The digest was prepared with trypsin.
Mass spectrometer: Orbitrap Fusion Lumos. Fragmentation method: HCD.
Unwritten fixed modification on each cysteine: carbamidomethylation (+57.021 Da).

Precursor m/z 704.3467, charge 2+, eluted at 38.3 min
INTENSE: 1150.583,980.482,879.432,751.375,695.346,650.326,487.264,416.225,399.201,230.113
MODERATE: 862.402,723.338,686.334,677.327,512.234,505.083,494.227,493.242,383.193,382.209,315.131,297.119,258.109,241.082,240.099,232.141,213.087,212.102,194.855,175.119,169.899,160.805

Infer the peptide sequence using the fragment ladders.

A neutral mass of 1406.679 Da follows from the precursor at m/z 704.3467 with charge 2+.

y-ion series, C-terminus onward, starting at 19.018 (water plus a proton):
y1 175.119: +156.101 = R
y2 232.141: +57.022 = G
y4 416.225: +184.084 = a gap that may be P + S (this step gives no order)
y5 487.264: +71.039 = A
y6 650.326: +163.062 = Y
y7 751.375: +101.049 = T
y8 879.432: +128.057 = Q
y9 980.482: +101.050 = T
y11 1150.583: +170.101 = a gap that may be A + V, or G + L/I (this step gives no order)
Gap between the last y ion and the whole peptide (MH+): 257.10 = a gap that may be A + W, or C(+57.02) + P, or E + Q (this step gives no order)

b series, reading in from the N-terminus, initial value a proton (1.007):
b2 258.109: +257.102 = a gap that may be A + W, or C(+57.02) + P, or E + Q (this step gives no order)
b3 315.131: +57.022 = G

Between the cleavages of b 315.131 and y 980.482, by the precursor mass: 113.08 = L/I

That gives [257.102 Da]GLTQTYA[184.084 Da]GR; these steps do not settle the rest. Read L as L or I.

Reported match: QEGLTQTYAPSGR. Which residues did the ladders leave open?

257.102 = QE (calculated 257.101)
184.084 = PS (calculated 184.085)
The whole peptide comes to 1406.679 Da, against 1406.679 measured.

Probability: 0.99
Assigned peaks: 175.119: y1; 230.113: a2; 232.141: y2; 240.099: b2-H2O; 241.082: b2-NH3; 258.109: b2; 297.119: b3-H2O; 315.131: b3; 399.201: y4-NH3; 416.225: y4; 487.264: y5; 494.227: internal-TQTY; 512.234: b5-NH3; 650.326: y6; 695.346: prec-H2O²⁺; 751.375: y7; 862.402: y8-NH3; 879.432: y8; 980.482: y9; 1150.583: y11